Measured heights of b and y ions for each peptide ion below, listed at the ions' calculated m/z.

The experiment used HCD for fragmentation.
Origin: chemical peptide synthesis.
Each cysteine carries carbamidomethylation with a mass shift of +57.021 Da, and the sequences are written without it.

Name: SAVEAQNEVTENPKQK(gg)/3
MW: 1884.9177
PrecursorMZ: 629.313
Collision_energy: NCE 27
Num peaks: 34
131.08 54 y1^2+
159.08 68 b2
258.14 48 b3
261.16 28 y1
307.68 12 y4^2+
364.71 6 y5^2+
387.19 24 b4
389.21 16 y2
429.23 3 y6^2+
458.22 11 b5
479.75 8 y7^2+
517.31 12 y3
529.29 5 y8^2+
586.28 8 b6
593.81 4 y9^2+
614.36 100 y4
650.83 16 y10^2+
700.33 6 b7
714.86 17 y11^2+
728.40 45 y5
749.36 3 b14^2+
750.38 60 y12^2+
814.90 63 y13^2+
829.37 18 b8
857.45 24 y6
864.43 36 y14^2+
899.95 1 y15^2+
928.44 6 b9
958.50 66 y7
1029.48 1 b10
1057.56 23 y8
1186.61 6 y9
1300.65 10 y10
1369.62 2 b13

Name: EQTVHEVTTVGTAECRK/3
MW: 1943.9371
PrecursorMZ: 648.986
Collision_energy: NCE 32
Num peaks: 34
147.11 2 y1
232.13 2 y3^2+
258.11 8 b2
296.65 2 y4^2+
332.17 8 y5^2+
359.16 6 b3
382.69 14 y6^2+
411.20 24 y7^2+
460.73 11 y8^2+
462.72 2 b8^2+
463.24 14 y3
511.26 2 y9^2+
513.25 1 b9^2+
561.78 5 y10^2+
592.29 22 y4
595.28 4 b5
611.32 4 y11^2+
663.32 28 y5
675.84 8 y12^2+
724.33 8 b6
744.37 41 y13^2+
764.37 27 y6
793.90 8 y14^2+
821.39 100 y7
823.39 15 b7
844.43 21 y15^2+
899.92 1 b16^2+
920.46 19 y8
924.44 7 b8
1021.51 10 y9
1025.49 8 b9
1122.56 9 y10
1181.58 1 b11
1221.63 7 y11

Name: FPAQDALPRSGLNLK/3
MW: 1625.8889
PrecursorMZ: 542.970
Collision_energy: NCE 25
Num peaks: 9
147.11 4 y1
245.13 11 b2
534.83 26 y10^2+
559.25 7 b5
592.34 19 y11^2+
656.37 30 y12^2+
684.36 11 b13^2+
691.89 100 y13^2+
740.42 48 y14^2+

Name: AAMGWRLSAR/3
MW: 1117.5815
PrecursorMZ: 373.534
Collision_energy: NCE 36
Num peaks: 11
143.08 34 b2
175.12 100 y1
246.16 13 y2
274.12 11 b3
301.69 3 y5^2+
333.19 31 y3
394.73 12 y6^2+
423.24 98 y7^2+
446.27 77 y4
488.76 90 y8^2+
524.28 45 y9^2+

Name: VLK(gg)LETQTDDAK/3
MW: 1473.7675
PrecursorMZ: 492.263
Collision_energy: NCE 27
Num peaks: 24
147.11 11 y1
213.16 31 b2
218.15 39 y2
275.13 4 y5^2+
333.18 11 y3
339.16 3 y6^2+
349.22 5 b5^2+
389.68 8 y7^2+
399.74 5 b6^2+
448.20 17 y4
455.30 17 b3
463.77 3 b7^2+
510.75 2 y9^2+
549.25 84 y5
568.38 6 b4
631.81 100 y10^2+
677.31 28 y6
688.36 39 y11^2+
697.42 13 b5
778.36 38 y7
798.47 7 b6
907.40 25 y8
926.53 2 b7
1020.48 20 y9

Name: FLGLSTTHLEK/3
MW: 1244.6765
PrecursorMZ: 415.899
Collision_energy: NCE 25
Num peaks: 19
147.11 13 y1
261.16 26 b2
263.65 2 y4^2+
276.16 10 y2
314.18 2 y5^2+
318.18 5 b3
364.70 4 y6^2+
389.24 14 y3
408.22 43 y7^2+
464.76 15 y8^2+
493.27 100 y9^2+
526.30 11 y4
549.81 25 y10^2+
627.35 16 y5
728.39 22 y6
815.43 86 y7
857.45 2 b8
928.51 3 y8
985.53 5 y9

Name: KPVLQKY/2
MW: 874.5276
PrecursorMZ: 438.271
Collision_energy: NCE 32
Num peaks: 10
182.08 51 y1
226.15 22 b2
310.18 67 y2
325.22 33 b3
374.22 47 y6^2+
551.32 42 y4
566.37 76 b5
650.39 31 y5
694.46 18 b6
747.44 100 y6

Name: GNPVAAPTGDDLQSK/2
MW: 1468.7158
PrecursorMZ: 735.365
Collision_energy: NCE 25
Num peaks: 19
172.07 3 b2
234.14 2 y2
269.12 10 b3
362.20 1 y3
368.19 14 b4
439.23 11 b5
475.29 2 y4
480.74 2 y9^2+
510.27 30 b6
516.25 1 y10^2+
590.31 2 y5
649.83 75 y13^2+
762.36 3 y7
863.41 2 y8
960.46 100 y9
1031.50 40 y10
1102.54 45 y11
1201.61 4 y12
1298.66 3 y13